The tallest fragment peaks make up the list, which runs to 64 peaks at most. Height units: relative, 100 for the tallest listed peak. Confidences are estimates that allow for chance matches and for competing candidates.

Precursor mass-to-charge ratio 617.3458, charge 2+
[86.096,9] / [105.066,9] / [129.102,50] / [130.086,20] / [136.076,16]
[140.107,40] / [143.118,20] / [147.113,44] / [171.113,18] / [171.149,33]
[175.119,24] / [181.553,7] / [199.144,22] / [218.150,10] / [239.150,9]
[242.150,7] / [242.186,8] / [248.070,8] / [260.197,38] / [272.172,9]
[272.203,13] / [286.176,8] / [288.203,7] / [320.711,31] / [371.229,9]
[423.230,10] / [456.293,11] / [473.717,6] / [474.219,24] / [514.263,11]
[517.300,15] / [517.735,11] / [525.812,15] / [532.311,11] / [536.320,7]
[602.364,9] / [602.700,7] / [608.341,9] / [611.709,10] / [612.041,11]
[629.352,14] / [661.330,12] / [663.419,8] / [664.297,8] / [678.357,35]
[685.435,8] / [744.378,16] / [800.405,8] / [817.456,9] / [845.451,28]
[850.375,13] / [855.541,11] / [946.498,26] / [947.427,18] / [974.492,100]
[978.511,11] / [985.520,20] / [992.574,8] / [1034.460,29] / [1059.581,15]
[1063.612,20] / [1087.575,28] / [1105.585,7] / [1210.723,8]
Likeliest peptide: VREEFK(+56.03)ELK [0.90]
Molecular formula: C56H92N14O17
Precursor error: +0.5 ppm
Intensity explained: 41%
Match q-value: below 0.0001
Species: Homo sapiens
Observed mass: 1232.677 Da
Peak identities:
[86.096,9] = Imm-L/I / [105.066,9] = unassigned / [129.102,50] = y1-H2O / [130.086,20] = y1-NH3 / [136.076,16] = unassigned
[140.107,40] = unassigned / [143.118,20] = unassigned / [147.113,44] = y1 / [171.113,18] = unassigned / [171.149,33] = unassigned
[175.119,24] = unassigned / [181.553,7] = unassigned / [199.144,22] = unassigned / [218.150,10] = unassigned / [239.150,9] = b2-NH3
[242.150,7] = unassigned / [242.186,8] = y2-H2O / [248.070,8] = unassigned / [260.197,38] = y2 / [272.172,9] = unassigned
[272.203,13] = unassigned / [286.176,8] = unassigned / [288.203,7] = unassigned / [320.711,31] = unassigned / [371.229,9] = y3-H2O
[423.230,10] = b6^2 / [456.293,11] = unassigned / [473.717,6] = unassigned / [474.219,24] = unassigned / [514.263,11] = b4
[517.300,15] = unassigned / [517.735,11] = unassigned / [525.812,15] = unassigned / [532.311,11] = unassigned / [536.320,7] = unassigned
[602.364,9] = unassigned / [602.700,7] = unassigned / [608.341,9] = precursor-H2O^2 / [611.709,10] = unassigned / [612.041,11] = unassigned
[629.352,14] = unassigned / [661.330,12] = b5 / [663.419,8] = unassigned / [664.297,8] = unassigned / [678.357,35] = unassigned
[685.435,8] = unassigned / [744.378,16] = unassigned / [800.405,8] = unassigned / [817.456,9] = a6 / [845.451,28] = b6
[850.375,13] = unassigned / [855.541,11] = unassigned / [946.498,26] = a7 / [947.427,18] = unassigned / [974.492,100] = b7
[978.511,11] = y7 / [985.520,20] = unassigned / [992.574,8] = unassigned / [1034.460,29] = unassigned / [1059.581,15] = a8
[1063.612,20] = unassigned / [1087.575,28] = b8 / [1105.585,7] = unassigned / [1210.723,8] = unassigned

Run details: Species listed for the study: Escherichia coli and Homo sapiens. Recorded for this sample: strain: A549; material: cells; treatment: 4% formaldehyde fixation; dose: 1 mM labeling reagent; time: 30 min labeling; medium: Ham's F-12K with 10% FBS. Enzyme used for proteolysis: trypsin. The spectra come from Orbitrap Eclipse, and fragmentation was by HCD.